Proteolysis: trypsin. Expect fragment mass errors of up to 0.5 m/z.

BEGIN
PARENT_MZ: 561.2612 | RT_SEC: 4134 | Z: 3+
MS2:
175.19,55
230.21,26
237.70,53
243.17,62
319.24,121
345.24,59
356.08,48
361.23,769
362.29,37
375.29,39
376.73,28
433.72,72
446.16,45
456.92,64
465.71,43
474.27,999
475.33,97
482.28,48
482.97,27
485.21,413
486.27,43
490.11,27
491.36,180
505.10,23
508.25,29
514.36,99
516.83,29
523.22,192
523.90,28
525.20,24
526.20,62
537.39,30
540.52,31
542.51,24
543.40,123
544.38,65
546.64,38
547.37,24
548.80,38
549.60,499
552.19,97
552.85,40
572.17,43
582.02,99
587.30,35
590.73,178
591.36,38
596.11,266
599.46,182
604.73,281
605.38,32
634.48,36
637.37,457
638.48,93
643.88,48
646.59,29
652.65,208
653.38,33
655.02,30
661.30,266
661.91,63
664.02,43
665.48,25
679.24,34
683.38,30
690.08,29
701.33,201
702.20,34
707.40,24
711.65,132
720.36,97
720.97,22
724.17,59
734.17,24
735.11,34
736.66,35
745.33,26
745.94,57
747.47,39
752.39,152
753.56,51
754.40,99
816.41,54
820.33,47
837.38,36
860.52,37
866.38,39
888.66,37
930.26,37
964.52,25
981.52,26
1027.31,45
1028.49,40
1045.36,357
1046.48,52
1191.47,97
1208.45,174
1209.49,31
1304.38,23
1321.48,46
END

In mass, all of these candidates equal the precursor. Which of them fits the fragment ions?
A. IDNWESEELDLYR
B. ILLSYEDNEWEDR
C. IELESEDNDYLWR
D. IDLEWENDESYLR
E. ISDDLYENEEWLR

Answer: C
Matches among the b and y ions: 3 for A, 6 for B, 25 for C, 1 for D and 7 for E.

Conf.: high
Fragment ions: 175.19 is y1 | 243.17 is b2 | 319.24 is y4^2 | 361.23 is y2 | 362.29 is y2+i | 433.72 is y6^2 | 465.71 is b8^2 | 474.27 is y3 | 475.33 is y3+i | 485.21 is b4 | 486.27 is b4+i | 491.36 is y7^2 | 514.36 is b9-H2O^2 | 523.22 is b9^2 | 590.73 is y9-NH3^2 or y9-H2O^2 | 599.46 is y9^2 | 604.73 is b10^2 | 637.37 is y4 | 638.48 is y4+i | 661.30 is b11^2 | 701.33 is b6 | 702.20 is b6+i | 720.36 is y11^2 | 752.39 is y5 | 753.56 is y5+i | 754.40 is b12^2 | 816.41 is b7 | 866.38 is y6 | 981.52 is y7 | 1045.36 is b9 | 1046.48 is b9+i | 1191.47 is b10-NH3 | 1208.45 is b10 | 1209.49 is b10+i | 1321.48 is b11